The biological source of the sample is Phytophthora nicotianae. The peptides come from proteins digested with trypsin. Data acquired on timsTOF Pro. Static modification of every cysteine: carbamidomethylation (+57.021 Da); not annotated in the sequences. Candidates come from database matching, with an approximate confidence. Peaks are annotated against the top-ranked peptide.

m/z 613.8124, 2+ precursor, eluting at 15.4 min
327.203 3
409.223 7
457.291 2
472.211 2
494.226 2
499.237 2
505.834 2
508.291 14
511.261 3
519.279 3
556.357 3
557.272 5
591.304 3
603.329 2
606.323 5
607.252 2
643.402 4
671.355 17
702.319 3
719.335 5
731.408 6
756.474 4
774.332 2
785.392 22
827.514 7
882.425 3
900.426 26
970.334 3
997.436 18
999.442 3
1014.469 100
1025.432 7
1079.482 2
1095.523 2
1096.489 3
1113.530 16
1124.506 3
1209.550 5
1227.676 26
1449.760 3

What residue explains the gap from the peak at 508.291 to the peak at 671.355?
The spacing of 163.064 matches tyrosine (Y), whose residue mass is 163.063.

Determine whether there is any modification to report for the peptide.
Nope.

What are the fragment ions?
409.22 -> y3; 508.29 -> y4; 671.36 -> y5; 785.39 -> y6; 900.43 -> y7; 1014.47 -> y8; 1113.53 -> y9; 557.27 -> y9 2+; 327.20 -> b3; 719.34 -> b6; 882.43 -> y7-H2O; 997.44 -> y8-NH3; 1095.52 -> y9-H2O; 702.32 -> b6-NH3

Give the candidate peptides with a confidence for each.
IVNDNYVYAR [confident, 99%]

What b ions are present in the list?
b3 and b6.

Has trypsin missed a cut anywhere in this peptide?
None present.